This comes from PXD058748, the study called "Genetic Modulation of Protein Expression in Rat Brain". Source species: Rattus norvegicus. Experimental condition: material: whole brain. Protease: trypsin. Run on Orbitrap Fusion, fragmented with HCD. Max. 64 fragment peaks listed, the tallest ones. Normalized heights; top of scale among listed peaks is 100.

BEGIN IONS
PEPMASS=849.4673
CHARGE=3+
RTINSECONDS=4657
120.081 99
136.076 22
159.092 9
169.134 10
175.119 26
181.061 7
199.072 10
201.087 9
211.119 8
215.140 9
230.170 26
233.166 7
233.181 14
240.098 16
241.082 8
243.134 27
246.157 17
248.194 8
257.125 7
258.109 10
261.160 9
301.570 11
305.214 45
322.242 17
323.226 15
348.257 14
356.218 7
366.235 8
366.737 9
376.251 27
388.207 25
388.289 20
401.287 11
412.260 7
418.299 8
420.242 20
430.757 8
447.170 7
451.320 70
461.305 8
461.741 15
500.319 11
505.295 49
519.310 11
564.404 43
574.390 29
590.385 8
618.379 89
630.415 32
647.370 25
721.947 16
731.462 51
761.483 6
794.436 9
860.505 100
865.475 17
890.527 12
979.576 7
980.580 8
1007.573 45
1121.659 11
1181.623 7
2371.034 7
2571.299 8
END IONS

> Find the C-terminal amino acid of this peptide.
K (lysine).

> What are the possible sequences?
(+304.21)-AELLEFLESQQENM(+15.99)IK(+304.21) (confidence 0.90)

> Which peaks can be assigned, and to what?
imm. F at 120.081 | internal EL-CO at 215.140 | internal FL-CO at 233.166 | internal QE-H2O at 240.098 | internal EL at 243.134 | internal QQ at 257.125 | internal QE at 258.109 | internal FL at 261.160 | tag ion at 305.214 | a1 at 348.257 | internal ELL at 356.218 | b1 at 376.251 | y1 at 451.320 | b2 at 505.295 | y2 at 564.404 | a3 at 590.385 | b3 at 618.379 | b4 at 731.462 | y4-CH4SO at 761.483 | b5 at 860.505 | y5-CH4SO at 890.527 | a6 at 979.576 | a6 isotope at 980.580 | b6 at 1007.573

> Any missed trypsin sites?
Zero missed sites.

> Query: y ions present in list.
y1 and y2.

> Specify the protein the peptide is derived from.
DnaJ heat shock protein family (Hsp40) member C13 (Dnajc13, A0A8I6AFJ7), residues 1658 to 1673.

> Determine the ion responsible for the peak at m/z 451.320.
That peak, m/z 451.320, is y1: the last residue (K), charge 1+.